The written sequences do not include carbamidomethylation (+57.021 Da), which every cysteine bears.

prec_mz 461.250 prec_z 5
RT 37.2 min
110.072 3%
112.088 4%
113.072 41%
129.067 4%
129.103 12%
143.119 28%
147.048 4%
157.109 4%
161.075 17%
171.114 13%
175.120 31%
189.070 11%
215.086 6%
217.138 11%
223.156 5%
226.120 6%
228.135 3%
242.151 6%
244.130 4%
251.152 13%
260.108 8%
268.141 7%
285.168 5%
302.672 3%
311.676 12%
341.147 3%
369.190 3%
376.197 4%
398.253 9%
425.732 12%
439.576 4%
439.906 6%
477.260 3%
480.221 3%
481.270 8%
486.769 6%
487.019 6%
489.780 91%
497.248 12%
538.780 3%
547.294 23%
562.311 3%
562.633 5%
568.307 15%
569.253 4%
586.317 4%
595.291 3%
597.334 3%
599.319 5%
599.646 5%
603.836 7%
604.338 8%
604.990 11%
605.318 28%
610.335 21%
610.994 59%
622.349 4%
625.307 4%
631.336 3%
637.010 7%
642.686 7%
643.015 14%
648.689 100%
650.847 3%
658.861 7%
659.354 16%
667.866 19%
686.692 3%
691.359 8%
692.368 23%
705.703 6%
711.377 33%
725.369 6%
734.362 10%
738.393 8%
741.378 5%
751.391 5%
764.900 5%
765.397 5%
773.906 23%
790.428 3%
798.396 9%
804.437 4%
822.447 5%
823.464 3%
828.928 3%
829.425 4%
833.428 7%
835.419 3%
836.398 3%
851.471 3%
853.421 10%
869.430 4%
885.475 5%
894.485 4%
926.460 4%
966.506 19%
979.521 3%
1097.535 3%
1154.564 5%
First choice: VAGMLQRPDQLDKVEQYRR [99%]
Modified residues: none; Molecular formula: C98H164N32O30S; Intensity explained: 63%; Bond coverage: 14 of 18; Taxon: Homo sapiens; Precursor neutral mass: 2301.214 Da; Order not fixed by the main ion series: V1-A2, P8-D9, Q16-R18
What each peak is: 112.088 imm(R-NH3) | 129.067 internal-AG | 143.119 a(2) | 157.109 y(1)-H2O | 161.075 internal-GM-CO | 171.114 b(2) | 175.120 y(1) | 189.070 internal-GM | 228.135 b(3) | 242.151 internal-LQ | 244.130 internal-DK | 260.108 internal-AGM | 285.168 internal-QR | 311.676 y(4)^2 | 341.147 internal-PDQ | 369.190 internal-RPD | 376.197 y(5)^2 | 398.253 internal-LQR | 425.732 y(6)^2 | 477.260 y(3)-NH3 | 481.270 y(7)-NH3^2 | 489.780 y(7)^2 | 497.248 internal-QRPD | 538.780 y(8)-NH3^2 | 547.294 y(8)^2 | 568.307 y(13)^3 | 603.836 y(9)^2 | 604.338 y(4)-H2O | 610.994 y(14)^3 | 622.349 y(4) | 648.689 y(15)^3 | 658.861 y(10)-H2O^2 | 659.354 y(10)-NH3^2 | 667.866 y(10)^2 | 692.368 y(16)^3 | 711.377 y(17)^3 | 734.362 y(5)-NH3 | 751.391 y(5) | 764.900 y(12)-H2O^2 | 765.397 y(12)-NH3^2 | 773.906 y(12)^2 | 833.428 y(6)-NH3

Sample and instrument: The biological source of the sample is Homo sapiens. Protein cleavage by trypsin. MS2 fragmentation method: HCD.